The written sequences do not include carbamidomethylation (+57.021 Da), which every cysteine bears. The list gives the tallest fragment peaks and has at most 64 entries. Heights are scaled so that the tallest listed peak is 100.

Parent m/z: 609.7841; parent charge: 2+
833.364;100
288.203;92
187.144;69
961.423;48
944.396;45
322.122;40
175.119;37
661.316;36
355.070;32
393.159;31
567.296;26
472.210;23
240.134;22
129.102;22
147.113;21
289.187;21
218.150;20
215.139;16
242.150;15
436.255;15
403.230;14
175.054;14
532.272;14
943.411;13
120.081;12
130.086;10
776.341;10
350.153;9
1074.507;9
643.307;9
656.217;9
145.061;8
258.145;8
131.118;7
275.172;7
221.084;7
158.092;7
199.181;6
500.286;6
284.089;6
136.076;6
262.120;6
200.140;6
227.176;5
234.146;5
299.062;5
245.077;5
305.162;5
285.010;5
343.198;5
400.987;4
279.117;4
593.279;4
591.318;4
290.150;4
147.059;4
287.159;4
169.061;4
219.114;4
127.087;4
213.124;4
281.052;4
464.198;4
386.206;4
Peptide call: [Carbamyl]-TIQGDEEDLR
Conf.: 99%
Other candidates: none
Modifications: carbamylation on the N-terminus
Chemical formula: C48H79N15O22
Calculated monoisotopic mass: 1217.5524 Da
Error: +1.0 ppm
Share of listed intensity explained: 50%
Fragment matches:
833.364;100 <y7>
288.203;92 <y2>
187.144;69 <?>
961.423;48 <y8>
944.396;45 <y8-NH3>
322.122;40 <?>
175.119;37 <y1>
661.316;36 <y5>
355.070;32 <?>
393.159;31 <?>
567.296;26 <?>
472.210;23 <y8-H2O²⁺>
240.134;22 <b2-H2O>
129.102;22 <?>
147.113;21 <?>
289.187;21 <?>
218.150;20 <?>
215.139;16 <?>
242.150;15 <int IQ>
436.255;15 <?>
403.230;14 <y3>
175.054;14 <?>
532.272;14 <y4>
943.411;13 <y8-H2O>
120.081;12 <?>
130.086;10 <?>
776.341;10 <y6>
350.153;9 <?>
1074.507;9 <y9>
643.307;9 <y5-H2O>
656.217;9 <?>
145.061;8 <b1>
258.145;8 <b2>
131.118;7 <?>
275.172;7 <?>
221.084;7 <?>
158.092;7 <y1-NH3>
199.181;6 <?>
500.286;6 <?>
284.089;6 <?>
136.076;6 <?>
262.120;6 <?>
200.140;6 <?>
227.176;5 <?>
234.146;5 <?>
299.062;5 <?>
245.077;5 <int DE>
305.162;5 <?>
285.010;5 <?>
343.198;5 <?>
400.987;4 <?>
279.117;4 <?>
593.279;4 <?>
591.318;4 <?>
290.150;4 <?>
147.059;4 <?>
287.159;4 <?>
169.061;4 <?>
219.114;4 <?>
127.087;4 <?>
213.124;4 <?>
281.052;4 <?>
464.198;4 <?>
386.206;4 <b3>

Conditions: Derived from Homo sapiens. Sample conditions: clinical group: histologically normal; time: adult; material: monocytes; extract: basic reversed-phase peptide fractionation; method: basic reversed-phase fractionation, LTQ Orbitrap Elite; fraction: 03. The proteins were cleaved with trypsin. The method of fragmentation was HCD.